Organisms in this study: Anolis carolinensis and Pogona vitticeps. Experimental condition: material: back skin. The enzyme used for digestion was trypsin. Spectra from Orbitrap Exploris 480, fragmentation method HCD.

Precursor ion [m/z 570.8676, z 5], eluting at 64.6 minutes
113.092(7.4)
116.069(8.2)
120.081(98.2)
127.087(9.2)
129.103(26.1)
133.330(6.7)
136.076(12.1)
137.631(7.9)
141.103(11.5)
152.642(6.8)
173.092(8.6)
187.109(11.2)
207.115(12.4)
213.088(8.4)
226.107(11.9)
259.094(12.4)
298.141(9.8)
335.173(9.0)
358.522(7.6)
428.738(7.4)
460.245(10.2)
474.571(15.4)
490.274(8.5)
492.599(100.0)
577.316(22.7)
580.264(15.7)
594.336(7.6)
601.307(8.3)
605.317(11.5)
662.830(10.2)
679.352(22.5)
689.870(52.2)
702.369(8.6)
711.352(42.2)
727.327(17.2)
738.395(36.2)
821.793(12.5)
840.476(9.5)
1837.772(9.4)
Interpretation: YK(+43.01)MNFPAEEEFPDLTKHNNHM(+15.99)AK [very low] or (+43.01)-YKMNFPAEEEFPDLTKHNNHM(+15.99)AK [very low]
Identified fragments (best match): 605.317: y10²⁺, 662.830: y11²⁺, 711.352: y12²⁺, 474.571: y12³⁺, 335.173: b2, 580.264: b4, 727.327: b5, 129.103: y1-H2O, 679.352: y12-CH4SO²⁺, 298.141: internal-PAE, 120.081: imm(F), 136.076: imm(Y)